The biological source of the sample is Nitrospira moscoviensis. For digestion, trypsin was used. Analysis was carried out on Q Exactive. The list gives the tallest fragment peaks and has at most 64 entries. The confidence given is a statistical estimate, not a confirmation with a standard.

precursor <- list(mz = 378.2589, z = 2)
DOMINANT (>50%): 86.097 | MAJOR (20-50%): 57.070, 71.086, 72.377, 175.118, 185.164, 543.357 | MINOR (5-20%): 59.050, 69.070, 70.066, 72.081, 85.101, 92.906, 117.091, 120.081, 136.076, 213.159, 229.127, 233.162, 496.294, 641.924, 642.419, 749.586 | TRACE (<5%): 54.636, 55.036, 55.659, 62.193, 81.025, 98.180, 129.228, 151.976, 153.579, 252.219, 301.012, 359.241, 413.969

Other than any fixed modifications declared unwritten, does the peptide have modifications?
The answer is no.

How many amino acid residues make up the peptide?
Length: 7 residues.

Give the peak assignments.
72.08	Imm-V
86.10	Imm-L/I
175.12	y1
185.16	a2
213.16	b2
229.13	y2-NH3
359.24	y3
543.36	y5
642.42	y6

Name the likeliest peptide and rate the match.
IVALIAR
Certainty: 0.95
Also possible: none in contention

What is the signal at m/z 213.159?
Identity of m/z 213.159: b2 - the first 2 residues (IV), charge 1+.

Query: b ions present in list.
b2.

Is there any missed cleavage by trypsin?
Zero missed sites.

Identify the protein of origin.
Transport permease protein (NITMOv2_3671, A0A0K2GGH2), residues 6 to 12.